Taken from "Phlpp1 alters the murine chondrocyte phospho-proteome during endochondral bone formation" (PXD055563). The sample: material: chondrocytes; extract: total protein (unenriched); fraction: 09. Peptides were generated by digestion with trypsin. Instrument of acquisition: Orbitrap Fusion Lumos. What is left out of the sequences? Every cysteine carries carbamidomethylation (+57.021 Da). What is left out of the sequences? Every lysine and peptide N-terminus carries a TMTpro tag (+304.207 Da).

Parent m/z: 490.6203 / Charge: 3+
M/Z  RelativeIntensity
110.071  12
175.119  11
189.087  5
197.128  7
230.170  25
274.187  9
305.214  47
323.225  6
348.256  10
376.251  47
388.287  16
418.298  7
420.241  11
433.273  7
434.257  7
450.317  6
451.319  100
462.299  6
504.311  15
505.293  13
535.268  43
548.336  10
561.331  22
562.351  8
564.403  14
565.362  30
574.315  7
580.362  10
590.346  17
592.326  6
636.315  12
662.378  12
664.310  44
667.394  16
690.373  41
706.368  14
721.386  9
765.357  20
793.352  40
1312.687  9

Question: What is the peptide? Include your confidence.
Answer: AQGELSEK, very strong

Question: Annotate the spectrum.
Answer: intact tag (305.214) | a1 (348.256) | b1 (376.251) | y1 (451.319) | b2 (504.311) | b3 (561.331) | y2-H2O (562.351) | y2 (580.362) | a4 (662.378) | y3 (667.394) | b4 (690.373)